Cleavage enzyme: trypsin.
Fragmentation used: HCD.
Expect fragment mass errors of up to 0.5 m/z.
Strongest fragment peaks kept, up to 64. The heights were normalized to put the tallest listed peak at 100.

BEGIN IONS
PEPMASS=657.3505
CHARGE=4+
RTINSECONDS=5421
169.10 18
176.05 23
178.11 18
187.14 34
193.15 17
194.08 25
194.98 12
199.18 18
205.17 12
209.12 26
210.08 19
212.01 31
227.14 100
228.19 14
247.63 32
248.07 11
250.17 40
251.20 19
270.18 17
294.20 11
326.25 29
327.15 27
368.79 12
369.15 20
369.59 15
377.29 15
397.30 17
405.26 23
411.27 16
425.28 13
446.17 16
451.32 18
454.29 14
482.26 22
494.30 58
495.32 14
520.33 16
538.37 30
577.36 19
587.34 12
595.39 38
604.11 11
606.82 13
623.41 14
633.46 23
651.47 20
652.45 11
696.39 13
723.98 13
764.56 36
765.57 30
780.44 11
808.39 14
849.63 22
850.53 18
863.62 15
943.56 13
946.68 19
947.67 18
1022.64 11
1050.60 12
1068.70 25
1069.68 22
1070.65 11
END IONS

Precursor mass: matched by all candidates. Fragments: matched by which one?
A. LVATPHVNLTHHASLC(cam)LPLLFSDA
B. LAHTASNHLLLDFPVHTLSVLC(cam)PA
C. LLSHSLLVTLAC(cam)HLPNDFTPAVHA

Answer: C
In terms of matched b and y ions, the counts are 4 for A, 6 for B and 15 for C.

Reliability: 99%
Fragment matches: y2 at 227.14 | y3 at 326.25 | y4 at 397.30 | y5 at 494.30 | y5(2+) at 247.63 | y6 at 595.39 | y10 at 1068.70 | b4 at 451.32 | b5 at 538.37 | b6 at 651.47 | b7 at 764.56 | b8 at 863.62 | y2-18 at 209.12 | y6-18 at 577.36 | y10-18 at 1050.60 | b6-18 at 633.46 | y4(2+) or a2 at 199.18 | y5 13C at 495.32